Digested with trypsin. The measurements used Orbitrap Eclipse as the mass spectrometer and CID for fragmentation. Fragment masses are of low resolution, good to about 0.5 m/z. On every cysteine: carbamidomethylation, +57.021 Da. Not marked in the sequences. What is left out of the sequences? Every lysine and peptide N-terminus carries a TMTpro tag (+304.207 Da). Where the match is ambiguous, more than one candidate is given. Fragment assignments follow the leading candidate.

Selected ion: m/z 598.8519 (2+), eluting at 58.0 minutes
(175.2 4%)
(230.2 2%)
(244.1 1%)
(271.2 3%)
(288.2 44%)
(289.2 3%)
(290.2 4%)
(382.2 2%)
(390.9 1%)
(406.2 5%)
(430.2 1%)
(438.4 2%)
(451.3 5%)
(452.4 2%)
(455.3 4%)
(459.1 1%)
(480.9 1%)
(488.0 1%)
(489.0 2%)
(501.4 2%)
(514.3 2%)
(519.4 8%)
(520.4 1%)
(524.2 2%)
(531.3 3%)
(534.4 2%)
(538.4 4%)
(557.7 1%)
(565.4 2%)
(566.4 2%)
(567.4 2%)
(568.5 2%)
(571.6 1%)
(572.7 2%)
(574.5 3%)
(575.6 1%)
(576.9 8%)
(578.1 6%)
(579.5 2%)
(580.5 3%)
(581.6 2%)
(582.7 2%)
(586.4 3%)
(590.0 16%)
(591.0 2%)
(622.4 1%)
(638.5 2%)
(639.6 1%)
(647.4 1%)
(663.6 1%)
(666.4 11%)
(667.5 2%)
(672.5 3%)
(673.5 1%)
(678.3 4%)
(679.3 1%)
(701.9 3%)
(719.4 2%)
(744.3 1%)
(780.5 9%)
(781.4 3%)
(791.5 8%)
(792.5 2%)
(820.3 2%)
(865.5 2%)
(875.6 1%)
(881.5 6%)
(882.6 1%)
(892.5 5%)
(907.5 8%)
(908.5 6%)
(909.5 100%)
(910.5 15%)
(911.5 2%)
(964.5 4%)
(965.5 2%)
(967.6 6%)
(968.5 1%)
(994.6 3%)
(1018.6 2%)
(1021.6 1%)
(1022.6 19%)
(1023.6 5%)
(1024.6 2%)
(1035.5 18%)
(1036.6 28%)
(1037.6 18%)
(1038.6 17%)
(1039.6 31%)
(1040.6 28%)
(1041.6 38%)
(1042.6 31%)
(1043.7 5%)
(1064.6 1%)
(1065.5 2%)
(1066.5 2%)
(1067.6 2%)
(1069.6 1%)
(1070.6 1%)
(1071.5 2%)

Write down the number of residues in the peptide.
It has 7 residues.

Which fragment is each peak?
y1 +R 175.2, y2 +L 288.2, y4 +NE 531.3, y5 +F 678.3, y6 +L 791.5, b1 +T 406.2, b2 +L 519.4, b3 +F 666.4, b4 +N 780.5, b5 +E 909.5, b6 +L 1022.6, y2-NH3 271.2, b5-NH3 892.5, a5 881.5, a6 994.6, precursor-H2O++ 590.0, b2 isotope 520.4, b3 isotope 667.5, y5 isotope 679.3, b4 isotope 781.4, y6 isotope 792.5, b5 isotope 910.5, b6 isotope 1023.6

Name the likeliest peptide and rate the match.
  TLFNELR: 0.99

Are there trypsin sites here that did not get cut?
Count: 0.

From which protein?
Transmembrane protein 33 (TMEM33, P57088), residues 206 to 212.

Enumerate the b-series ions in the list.
b1, b2, b3, b4, b5 and b6.

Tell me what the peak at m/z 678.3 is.
For m/z 678.3, the assignment is y5: the last 5 residues (FNELR), charge 1+.